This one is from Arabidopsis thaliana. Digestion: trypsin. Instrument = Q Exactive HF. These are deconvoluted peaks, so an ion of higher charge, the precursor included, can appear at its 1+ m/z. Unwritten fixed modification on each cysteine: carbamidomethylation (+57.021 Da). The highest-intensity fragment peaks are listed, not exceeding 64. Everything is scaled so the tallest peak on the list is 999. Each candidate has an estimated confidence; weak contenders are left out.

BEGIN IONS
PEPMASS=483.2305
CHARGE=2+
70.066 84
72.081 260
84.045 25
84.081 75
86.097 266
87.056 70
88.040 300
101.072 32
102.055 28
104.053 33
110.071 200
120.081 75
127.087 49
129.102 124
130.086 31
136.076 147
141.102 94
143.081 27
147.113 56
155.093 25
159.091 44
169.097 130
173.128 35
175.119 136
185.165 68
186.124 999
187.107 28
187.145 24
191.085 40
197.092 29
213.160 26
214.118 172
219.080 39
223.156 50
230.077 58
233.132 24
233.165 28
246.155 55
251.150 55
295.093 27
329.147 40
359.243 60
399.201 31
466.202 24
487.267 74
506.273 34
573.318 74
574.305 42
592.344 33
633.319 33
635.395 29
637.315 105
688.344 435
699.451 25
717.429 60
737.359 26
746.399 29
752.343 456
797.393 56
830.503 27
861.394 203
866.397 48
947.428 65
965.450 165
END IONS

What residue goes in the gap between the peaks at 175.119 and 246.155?
Subtraction gives 71.036, which matches the residue mass of alanine (A) (71.037).

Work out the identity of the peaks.
175.119 = y1 +R, 246.155 = y2 +A, 359.243 = y3 +L, 506.273 = y4 +M(ox), 637.315 = y5 +M, 752.343 = y6 +D, 214.118 = b2 +NV, 329.147 = b3 +D, 573.318 = y5-64, 688.344 = y6-64, 197.092 = b2-17, 87.056 = a1, 186.124 = a2, 965.450 = parent, 72.081 = immonium V, 86.097 = immonium L/I, 88.040 = immonium D, 104.053 = immonium M

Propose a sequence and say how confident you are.
NVDMM(ox)LAR
Conf.: 95%
Alternatives: NVDM(ox)MLAR, probability 5%
Same sequence; the site is what is uncertain.

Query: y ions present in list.
y1, y2, y3, y4, y5 and y6.

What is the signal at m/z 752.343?
Identity of m/z 752.343: y6 - the last 6 residues (DMMLAR), charge 1+.